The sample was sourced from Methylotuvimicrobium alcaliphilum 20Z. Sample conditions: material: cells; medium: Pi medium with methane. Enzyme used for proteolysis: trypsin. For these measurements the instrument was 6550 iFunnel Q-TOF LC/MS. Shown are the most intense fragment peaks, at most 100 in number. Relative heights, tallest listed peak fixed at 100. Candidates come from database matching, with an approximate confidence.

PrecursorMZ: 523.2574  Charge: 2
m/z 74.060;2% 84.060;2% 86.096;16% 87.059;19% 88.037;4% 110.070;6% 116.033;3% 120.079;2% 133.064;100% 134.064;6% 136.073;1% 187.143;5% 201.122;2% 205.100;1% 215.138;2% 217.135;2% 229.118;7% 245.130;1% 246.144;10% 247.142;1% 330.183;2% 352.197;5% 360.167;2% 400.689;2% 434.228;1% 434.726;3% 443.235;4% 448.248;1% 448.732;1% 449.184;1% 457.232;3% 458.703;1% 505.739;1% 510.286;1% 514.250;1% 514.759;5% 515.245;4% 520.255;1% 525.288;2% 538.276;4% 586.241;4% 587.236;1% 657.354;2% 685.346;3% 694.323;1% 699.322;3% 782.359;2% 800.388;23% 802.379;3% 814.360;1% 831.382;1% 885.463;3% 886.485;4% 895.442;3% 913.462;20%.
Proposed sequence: TIHWFDLN
Conf.: 99%
Formula: C50H68N12O13; Monoisotopic mass: 1044.5029 Da; Intensity explained: 44%; Cleavages seen: 6 of 7; Protein match: Particulate methane monooxygenase, B subunit (pmoB, G4SZ64); Location: 46-53; Species: Methylotuvimicrobium alcaliphilum; Order not shown by the fragments: T1-I2
Fragment matches:
- a1, 74.060
- Imm-L/I, 86.096
- Imm-H, 110.070
- y1-NH3, 116.033
- Imm-F, 120.079
- a2, 187.143
- b2, 215.138
- y2-NH3, 229.118
- y2, 246.144
- b3, 352.197
- b6++, 400.689
- internal WFD, 449.184
- b7++, 457.232
- a4, 510.286
- precursor-H2O++, 514.250
- b4, 538.276
- internal HWFD, 586.241
- a5, 657.354
- b5, 685.346
- y5, 694.323
- b6-H2O, 782.359
- b6, 800.388
- y6-NH3, 814.360
- y6, 831.382
- a7, 885.463
- b7-H2O, 895.442
- b7, 913.462